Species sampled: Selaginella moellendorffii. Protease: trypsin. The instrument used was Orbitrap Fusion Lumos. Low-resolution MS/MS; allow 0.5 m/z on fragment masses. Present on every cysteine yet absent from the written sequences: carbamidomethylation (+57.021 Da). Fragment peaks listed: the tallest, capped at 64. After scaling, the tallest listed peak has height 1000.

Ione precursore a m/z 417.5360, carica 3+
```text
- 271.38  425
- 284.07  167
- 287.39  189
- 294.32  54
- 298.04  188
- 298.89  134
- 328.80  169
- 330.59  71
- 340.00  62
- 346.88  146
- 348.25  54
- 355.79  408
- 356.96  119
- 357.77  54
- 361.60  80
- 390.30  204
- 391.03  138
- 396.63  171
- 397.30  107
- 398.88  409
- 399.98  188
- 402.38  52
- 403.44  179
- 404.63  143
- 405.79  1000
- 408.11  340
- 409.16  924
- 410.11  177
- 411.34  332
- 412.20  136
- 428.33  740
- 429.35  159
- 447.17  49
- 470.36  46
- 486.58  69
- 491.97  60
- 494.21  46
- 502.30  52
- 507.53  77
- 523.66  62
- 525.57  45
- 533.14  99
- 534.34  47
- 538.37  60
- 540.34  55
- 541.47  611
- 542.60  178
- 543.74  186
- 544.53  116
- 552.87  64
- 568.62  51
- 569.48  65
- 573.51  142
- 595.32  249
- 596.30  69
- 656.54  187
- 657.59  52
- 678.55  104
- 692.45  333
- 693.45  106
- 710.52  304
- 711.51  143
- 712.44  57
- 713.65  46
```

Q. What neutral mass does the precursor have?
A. Mass (neutral) 1249.586 Da, computed as (m/z − 1.00728) × 3.

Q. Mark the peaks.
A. 271.38 (b5^2), 294.32 (y2), 328.80 (b6^2), 355.79 (y6^2), 409.16 (y3), 410.11 (y3 M+1), 428.33 (b4), 429.35 (b4 M+1), 538.37 (y4), 541.47 (b5), 542.60 (b5 M+1), 595.32 (y5), 596.30 (y5 M+1), 656.54 (b6), 657.59 (b6 M+1), 710.52 (y6), 711.51 (y6 M+1)

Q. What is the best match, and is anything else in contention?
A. KGELLDGEDM[+15.9949]K (confidence 0.99)

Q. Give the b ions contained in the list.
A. b4, b5 and b6.